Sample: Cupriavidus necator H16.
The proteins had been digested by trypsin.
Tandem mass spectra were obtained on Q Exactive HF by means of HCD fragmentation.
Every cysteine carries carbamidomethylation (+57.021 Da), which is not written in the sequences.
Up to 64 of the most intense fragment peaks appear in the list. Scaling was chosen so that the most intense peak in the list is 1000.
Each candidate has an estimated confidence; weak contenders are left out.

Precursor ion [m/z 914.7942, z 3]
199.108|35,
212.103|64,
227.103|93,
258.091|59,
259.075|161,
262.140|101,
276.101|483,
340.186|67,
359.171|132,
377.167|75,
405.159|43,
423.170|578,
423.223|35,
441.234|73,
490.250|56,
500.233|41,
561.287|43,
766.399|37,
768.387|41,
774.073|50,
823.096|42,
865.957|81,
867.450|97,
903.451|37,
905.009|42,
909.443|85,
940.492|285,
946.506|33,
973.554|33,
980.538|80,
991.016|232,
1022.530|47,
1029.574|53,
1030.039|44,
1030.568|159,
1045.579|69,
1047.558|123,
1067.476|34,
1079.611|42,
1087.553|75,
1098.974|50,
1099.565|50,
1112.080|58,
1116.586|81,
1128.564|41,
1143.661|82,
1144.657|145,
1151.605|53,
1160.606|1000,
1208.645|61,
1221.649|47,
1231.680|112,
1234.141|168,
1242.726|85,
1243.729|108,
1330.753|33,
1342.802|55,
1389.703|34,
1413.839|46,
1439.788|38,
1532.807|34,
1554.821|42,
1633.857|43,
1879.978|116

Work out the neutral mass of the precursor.
2741.361 Da, calculated as (m/z − 1.00728) × 3.

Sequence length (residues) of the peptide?
Peptide length = 24 residues.

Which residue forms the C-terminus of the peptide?
Residue: lysine (K).

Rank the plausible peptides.
1. M(+15.99)QFPEITPLDDALRPELQAAIDDK [high, 99%]

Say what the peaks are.
262.140,y(2) +DK
377.167,y(3) +D
490.250,y(4) +I
561.287,y(5) +A
1099.565,y(10)
1439.788,y(13) +ALR
1554.821,y(14) +D
1879.978,y(17) +PLD
940.492,y(17)++
991.016,y(18)++ +T
1047.558,y(19)++ +I
1112.080,y(20)++ +E
1160.606,y(21)++ +P
774.073,y(21)+++
1234.141,y(22)++ +F
823.096,y(22)+++
276.101,b(2) +M(+15.99)Q
423.170,b(3) +F
1151.605,y(21)-H2O++
212.103,b(2)-CH4SO
258.091,b(2)-H2O
259.075,b(2)-NH3
359.171,b(3)-CH4SO
405.159,b(3)-H2O
199.108,int TP
227.103,int PE
340.186,int PEI
441.234,int PEIT